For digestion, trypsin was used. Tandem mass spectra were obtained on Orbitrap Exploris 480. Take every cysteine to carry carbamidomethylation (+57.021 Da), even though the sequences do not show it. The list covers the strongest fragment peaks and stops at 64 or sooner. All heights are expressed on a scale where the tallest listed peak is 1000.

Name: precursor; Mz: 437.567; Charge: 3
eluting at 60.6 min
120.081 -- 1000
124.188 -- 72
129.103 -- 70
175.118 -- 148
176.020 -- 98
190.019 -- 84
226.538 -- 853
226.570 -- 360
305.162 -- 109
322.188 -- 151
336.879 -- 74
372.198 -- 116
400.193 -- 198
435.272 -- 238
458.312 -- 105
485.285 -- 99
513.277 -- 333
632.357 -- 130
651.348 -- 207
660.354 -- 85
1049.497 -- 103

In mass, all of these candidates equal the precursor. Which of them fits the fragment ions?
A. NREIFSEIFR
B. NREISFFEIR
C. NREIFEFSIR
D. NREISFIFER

A. Tally of matched b and y ions: 7 for A, 3 for B, 5 for C and 3 for D.

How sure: 0.99
Peak identities:
120.081 imm(F)
175.118 y(1)
305.162 y(2)-17
322.188 y(2)
372.198 a(3)
400.193 b(3)
435.272 y(3)
485.285 a(4)
513.277 b(4)
632.357 a(5)
651.348 y(5)
660.354 b(5)